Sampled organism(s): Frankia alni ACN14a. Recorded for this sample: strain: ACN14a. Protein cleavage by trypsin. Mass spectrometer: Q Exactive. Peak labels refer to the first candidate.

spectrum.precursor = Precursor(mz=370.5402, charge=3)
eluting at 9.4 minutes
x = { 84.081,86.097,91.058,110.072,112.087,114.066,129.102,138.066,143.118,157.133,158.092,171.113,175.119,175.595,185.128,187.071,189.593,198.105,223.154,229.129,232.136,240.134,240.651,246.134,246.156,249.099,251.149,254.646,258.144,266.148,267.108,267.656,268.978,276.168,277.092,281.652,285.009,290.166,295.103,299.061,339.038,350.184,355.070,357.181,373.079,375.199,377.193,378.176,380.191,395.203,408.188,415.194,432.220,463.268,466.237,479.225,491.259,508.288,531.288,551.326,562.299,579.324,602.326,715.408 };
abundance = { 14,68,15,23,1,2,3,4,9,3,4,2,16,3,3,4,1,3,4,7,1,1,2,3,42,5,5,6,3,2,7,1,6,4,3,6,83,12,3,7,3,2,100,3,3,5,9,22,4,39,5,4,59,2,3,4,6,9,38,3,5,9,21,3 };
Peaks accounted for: y1 +R (175.119); y2 +A (246.156); y3 +E (375.199); y4 +G (432.220); y5 +V (531.288); y5++ (266.148); y6 +A (602.326); y7 +I (715.408); y9++ +EH (491.259); b2 +KE (258.144); b3 +H (395.203); b3++ (198.105); b4 +I (508.288); b4++ (254.646); b5 +A (579.324); b5++ (290.166); y1-NH3 (158.092); y2-NH3 (229.129); y4-NH3 (415.194); b2-H2O (240.134); b3-H2O (377.193); b3-NH3 (378.176); b3-NH3++ (189.593); b4-NH3++ (246.134); b5-NH3 (562.299); b5-NH3++ (281.652); a5 (551.326); internal-AV-CO (143.118); internal-IA-CO (157.133); internal-AV (171.113); internal-IA (185.128); internal-GE (187.071); internal-HI-CO (223.154); internal-EH-H2O (249.099); internal-HI (251.149); internal-EH (267.108); internal-EHI (380.191); immonium K-NH3 (84.081); immonium L/I (86.097); immonium H (110.072); immonium R-NH3 (112.087)
Best candidate: KEHIAVGEAR - 0.99
Formula: C47H80N16O15
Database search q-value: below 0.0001
Protein match: Small ribosomal subunit protein uS2 (rpsB, Q0RDQ4)
Taxon: Frankia alni
Measured neutral mass: 1108.599 Da
Residues the ladder does not order: none